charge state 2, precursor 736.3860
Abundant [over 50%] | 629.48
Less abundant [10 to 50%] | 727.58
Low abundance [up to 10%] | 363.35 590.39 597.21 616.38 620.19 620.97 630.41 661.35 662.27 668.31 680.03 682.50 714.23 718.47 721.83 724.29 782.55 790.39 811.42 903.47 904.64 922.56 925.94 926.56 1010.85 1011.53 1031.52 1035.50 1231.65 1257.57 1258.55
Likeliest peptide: ITPEQLEANITDK, firm, 99%
Formula: C63H106N16O24 | Monoisotopic mass: 1470.7566 Da | Share of listed intensity explained: 77% | Bonds covered: 6 of 12 | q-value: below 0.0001 | Observed mass: 1470.757 Da
Peak annotations:
  790.39 y7
  903.47 y8
  1031.52 y9
  1257.57 y11
  629.48 y11++
  680.03 y12++
  811.42 b7
  727.58 precursor-H2O++
  904.64 y8 isotope
  1258.55 y11 isotope

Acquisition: Species in the dataset: Bathymodiolus thermophilus and Bathymodiolus azoricus. The sample: material: gill tissue. Digestion enzyme: trypsin. The fragment scans are low resolution (about ±0.5 m/z).